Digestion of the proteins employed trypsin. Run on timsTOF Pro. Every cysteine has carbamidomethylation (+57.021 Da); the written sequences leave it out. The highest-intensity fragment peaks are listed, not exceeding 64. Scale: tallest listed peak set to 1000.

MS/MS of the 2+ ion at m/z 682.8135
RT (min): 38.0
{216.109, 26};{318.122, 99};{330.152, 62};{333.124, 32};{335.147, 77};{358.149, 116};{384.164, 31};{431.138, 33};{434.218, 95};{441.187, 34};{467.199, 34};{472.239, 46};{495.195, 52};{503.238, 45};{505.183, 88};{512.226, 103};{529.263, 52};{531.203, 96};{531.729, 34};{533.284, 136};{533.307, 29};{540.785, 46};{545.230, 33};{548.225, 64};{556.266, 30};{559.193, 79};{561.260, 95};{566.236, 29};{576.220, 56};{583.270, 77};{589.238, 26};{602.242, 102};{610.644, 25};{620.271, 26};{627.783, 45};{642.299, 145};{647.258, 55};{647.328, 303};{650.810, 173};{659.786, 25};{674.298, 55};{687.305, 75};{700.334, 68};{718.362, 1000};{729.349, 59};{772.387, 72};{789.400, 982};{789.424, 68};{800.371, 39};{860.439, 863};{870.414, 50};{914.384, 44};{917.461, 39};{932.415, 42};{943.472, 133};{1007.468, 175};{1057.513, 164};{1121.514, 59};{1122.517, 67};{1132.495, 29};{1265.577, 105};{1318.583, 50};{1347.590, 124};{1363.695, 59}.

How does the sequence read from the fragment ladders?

In neutral form, the 2+ precursor at m/z 682.8135 has a mass of 1363.612 Da.

Here is the y series, read from the C-terminus and starting from water plus a proton (19.018):
y2 335.147: +316.129 = a gap, perhaps C(+57.02) + R
y3 434.218: +99.071 = V
y4 533.284: +99.066 = V
y5 647.328: +114.044 = N
y6 718.362: +71.034 = A
y7 789.400: +71.038 = A
y8 860.439: +71.039 = A
y9 1007.468: +147.029 = M(+15.99)
y10 1121.514: +114.046 = N
Gap from the last y ion to MH+: 243.11 = a gap, perhaps D + K, or G + W

b ladder from the N-terminus, baseline proton = 1.007:
b ion 358.149: +357.142 = an open gap
b ion 505.183: +147.034 = M(+15.99)
b ion 576.220: +71.037 = A
b ion 647.258: +71.038 = A

That gives {243.11}NM(ox)AAANVV{316.129}; these steps do not settle the rest.

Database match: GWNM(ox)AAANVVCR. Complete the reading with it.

243.11 = GW (calculated 243.101)
316.129 = C(cam)R (calculated 316.132)
The whole peptide comes to 1363.613 Da, against 1363.612 measured.

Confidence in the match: 99%
Peak labels:
a2	216.109
y2-NH3	318.122
a3	330.152
y2	335.147
b3	358.149
y3	434.218
b4-CH4SO	441.187
b4	505.183
b5-CH4SO	512.226
y10-CH4SO(2+)	529.263
y4	533.284
a5	548.225
b5-NH3	559.193
y10(2+)	561.260
b5	576.220
b6	647.258
y5	647.328
precursor-CH4SO(2+)	650.810
precursor-NH3(2+)	674.298
y6	718.362
y7	789.400
y8	860.439
b9-NH3	914.384
y9-CH4SO	943.472
y9	1007.468
y10-CH4SO	1057.513
y10	1121.514
y10 M+1	1122.517